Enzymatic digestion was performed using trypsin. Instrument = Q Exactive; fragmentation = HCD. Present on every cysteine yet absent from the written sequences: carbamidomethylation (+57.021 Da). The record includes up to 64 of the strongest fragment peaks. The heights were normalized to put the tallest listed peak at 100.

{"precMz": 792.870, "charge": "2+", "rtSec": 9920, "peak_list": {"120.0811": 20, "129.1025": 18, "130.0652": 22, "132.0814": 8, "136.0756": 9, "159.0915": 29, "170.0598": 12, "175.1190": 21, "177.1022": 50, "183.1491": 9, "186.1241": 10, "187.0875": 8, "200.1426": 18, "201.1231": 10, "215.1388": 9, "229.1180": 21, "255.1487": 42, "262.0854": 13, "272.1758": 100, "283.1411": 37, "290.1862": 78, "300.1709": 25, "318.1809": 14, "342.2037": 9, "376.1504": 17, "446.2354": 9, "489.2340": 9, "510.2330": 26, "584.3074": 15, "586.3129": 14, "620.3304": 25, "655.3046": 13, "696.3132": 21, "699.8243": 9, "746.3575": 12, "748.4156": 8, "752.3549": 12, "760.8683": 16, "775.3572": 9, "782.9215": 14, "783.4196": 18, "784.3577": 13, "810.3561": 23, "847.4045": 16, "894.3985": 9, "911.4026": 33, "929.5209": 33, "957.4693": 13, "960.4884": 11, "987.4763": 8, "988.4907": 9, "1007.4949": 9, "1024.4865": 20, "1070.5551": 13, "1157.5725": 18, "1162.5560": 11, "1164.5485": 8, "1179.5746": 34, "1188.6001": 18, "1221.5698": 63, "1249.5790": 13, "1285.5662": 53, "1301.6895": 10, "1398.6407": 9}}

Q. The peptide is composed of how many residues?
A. Its length is 13 residues.

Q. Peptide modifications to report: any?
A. Yes, the peptide carries oxidation on M5 and oxidation on M12.

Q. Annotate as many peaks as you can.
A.
175.1190,y1
510.2330,y4
696.3132,y5
810.3561,y6
911.4026,y7
1024.4865,y8
1285.5662,y11
1398.6407,y12
699.8243,y12^2
300.1709,b2
446.2354,y4-CH4SO
746.3575,y6-CH4SO
847.4045,y7-CH4SO
960.4884,y8-CH4SO
1164.5485,y10-CH4SO
1221.5698,y11-CH4SO
272.1758,a2
760.8683,precursor-CH4SO^2
784.3577,precursor-NH3^2
262.0854,GGM[Oxidation] internal
159.0915,imm W

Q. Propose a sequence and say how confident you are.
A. WLGGM[Oxidation]LTNWSTM[Oxidation]R (99%)

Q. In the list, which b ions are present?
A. b2.

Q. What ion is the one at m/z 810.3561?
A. The identity of the m/z 810.3561 peak is y6: the last 6 residues (NWSTMR), charge 1+.

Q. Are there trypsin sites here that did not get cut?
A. There are none.

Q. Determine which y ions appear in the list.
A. y1, y4, y5, y6, y7, y8, y11 and y12.